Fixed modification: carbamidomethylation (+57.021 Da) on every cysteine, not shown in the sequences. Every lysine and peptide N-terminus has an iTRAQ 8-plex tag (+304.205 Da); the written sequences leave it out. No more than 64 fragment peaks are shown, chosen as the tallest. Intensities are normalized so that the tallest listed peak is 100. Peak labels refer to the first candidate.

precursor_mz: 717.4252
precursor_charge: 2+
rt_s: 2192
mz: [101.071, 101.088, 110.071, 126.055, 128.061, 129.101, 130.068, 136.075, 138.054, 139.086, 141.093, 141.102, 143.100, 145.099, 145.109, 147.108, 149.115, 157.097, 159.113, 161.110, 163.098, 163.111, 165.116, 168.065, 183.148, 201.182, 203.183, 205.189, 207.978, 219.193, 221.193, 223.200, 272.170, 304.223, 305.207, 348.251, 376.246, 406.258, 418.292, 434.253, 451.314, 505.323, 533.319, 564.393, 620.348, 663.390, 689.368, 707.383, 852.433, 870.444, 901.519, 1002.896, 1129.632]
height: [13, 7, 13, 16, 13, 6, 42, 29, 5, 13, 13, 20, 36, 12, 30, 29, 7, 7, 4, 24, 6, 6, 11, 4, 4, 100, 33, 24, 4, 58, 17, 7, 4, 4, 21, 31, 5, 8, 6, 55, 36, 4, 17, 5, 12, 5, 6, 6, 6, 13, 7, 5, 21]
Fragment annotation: 136.08 (imm Y), 305.21 (intact tag), 406.26 (a1), 434.25 (b1), 451.31 (y1), 505.32 (a2), 533.32 (b2), 564.39 (y2), 620.35 (b3), 689.37 (b4-H2O), 707.38 (b4), 852.43 (b5-H2O), 870.44 (b5), 901.52 (y5)
Likeliest peptide: EVSSYIK (85%) or EVSSYLK (15%)
Modifications: only the fixed ones
Intensity explained: 25%
Cleavages seen: 6 of 6
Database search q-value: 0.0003
Observed mass: 1432.836 Da

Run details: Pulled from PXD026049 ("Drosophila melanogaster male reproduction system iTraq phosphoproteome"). The analysed material came from Drosophila melanogaster. Recorded for this sample: material: male reproductive system (testis, accessory gland, ejaculatory duct, ejaculatory bulb); extract: TiO2 phosphopeptide enrichment; mixed conditions: Wolbachia wMel-infected and uninfected males, 3 replicates each. The peptides come from proteins digested with trypsin. The spectra come from Q Exactive HF, and fragmentation was by HCD.